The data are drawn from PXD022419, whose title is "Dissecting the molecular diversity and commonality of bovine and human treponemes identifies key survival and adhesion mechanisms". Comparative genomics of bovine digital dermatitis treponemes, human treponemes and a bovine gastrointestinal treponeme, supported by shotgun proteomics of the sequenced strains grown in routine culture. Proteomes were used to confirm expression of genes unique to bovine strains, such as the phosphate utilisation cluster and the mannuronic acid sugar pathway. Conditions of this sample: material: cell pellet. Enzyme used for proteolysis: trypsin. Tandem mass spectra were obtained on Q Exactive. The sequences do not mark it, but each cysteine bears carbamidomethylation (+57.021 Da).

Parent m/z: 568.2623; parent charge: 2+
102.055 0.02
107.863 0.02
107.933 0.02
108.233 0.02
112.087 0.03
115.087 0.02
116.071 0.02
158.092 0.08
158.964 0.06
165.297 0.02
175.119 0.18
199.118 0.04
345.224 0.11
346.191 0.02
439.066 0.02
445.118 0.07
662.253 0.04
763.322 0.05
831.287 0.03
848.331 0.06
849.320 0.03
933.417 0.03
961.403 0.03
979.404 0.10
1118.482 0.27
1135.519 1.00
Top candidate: RSECEEGLR
Match confidence: 99%
Lower-ranked matches: none
Modifications: only the fixed ones | Calculated monoisotopic mass: 1134.5088 Da | Intensity explained: 71% | Backbone bonds with an ion: 5 of 8 | Order taken from the database: S2-E5
Marked peaks: imm(E) = 102.055, imm(R-NH3) = 112.087, y1-NH3 = 158.092, y1 = 175.119, y3 = 345.224, b5 = 662.253, b7-NH3 = 831.287, b7 = 848.331, b8 = 961.403, y8 = 979.404, precursor = 1135.519